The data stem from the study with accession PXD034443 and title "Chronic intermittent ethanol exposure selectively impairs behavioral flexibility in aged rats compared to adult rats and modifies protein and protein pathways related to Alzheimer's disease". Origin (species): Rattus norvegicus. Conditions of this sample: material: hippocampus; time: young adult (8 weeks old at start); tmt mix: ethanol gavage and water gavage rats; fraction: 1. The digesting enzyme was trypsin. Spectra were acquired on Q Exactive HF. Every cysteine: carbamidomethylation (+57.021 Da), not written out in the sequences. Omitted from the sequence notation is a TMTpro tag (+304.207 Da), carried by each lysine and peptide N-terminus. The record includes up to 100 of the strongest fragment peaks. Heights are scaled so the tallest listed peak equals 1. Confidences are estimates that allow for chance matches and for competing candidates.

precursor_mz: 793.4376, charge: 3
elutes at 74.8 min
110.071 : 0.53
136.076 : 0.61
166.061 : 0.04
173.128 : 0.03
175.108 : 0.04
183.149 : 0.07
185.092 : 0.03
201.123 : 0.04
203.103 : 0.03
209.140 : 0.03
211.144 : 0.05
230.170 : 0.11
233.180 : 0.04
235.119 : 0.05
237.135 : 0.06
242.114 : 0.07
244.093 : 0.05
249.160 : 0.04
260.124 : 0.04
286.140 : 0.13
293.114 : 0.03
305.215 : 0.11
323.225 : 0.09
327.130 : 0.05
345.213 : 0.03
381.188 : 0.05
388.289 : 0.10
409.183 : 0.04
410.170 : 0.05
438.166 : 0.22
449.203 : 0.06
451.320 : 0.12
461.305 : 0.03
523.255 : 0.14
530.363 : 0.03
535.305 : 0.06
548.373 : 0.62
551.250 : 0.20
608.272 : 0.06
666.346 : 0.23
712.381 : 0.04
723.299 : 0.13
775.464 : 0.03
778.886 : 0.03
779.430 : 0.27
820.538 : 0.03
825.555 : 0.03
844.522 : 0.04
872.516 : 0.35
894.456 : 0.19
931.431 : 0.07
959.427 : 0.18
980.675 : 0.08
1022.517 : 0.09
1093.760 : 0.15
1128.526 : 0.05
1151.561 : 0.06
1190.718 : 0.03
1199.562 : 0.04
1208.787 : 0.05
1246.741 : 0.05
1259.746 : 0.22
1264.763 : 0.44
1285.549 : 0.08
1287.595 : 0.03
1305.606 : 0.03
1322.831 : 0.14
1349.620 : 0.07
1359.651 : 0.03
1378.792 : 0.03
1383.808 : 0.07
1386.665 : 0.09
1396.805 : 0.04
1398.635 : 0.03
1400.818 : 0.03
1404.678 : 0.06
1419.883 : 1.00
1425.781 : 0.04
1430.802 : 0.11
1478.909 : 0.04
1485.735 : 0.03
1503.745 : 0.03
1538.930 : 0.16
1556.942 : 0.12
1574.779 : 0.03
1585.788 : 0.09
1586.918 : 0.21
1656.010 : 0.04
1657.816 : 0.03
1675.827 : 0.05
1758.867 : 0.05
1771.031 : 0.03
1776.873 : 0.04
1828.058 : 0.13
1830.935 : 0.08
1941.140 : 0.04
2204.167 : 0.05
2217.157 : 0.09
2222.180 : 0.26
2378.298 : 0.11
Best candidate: T(+79.97)LEGPENCLKPK [strong]
Modifications: phosphorylation on T1
Formula: C83[13C]21H176N19[15N]6O32PS
Backbone bonds with an ion: 4 of 11
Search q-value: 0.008
Protein's organism: Rattus norvegicus
Peak labels:
ion	m/z
whole tag	305.215
y1	451.320
y2-H2O	530.363
y2	548.373
y3	980.675
y4	1093.760
b8	1285.549
b9	1398.635
b10	1830.935
precursor	2378.298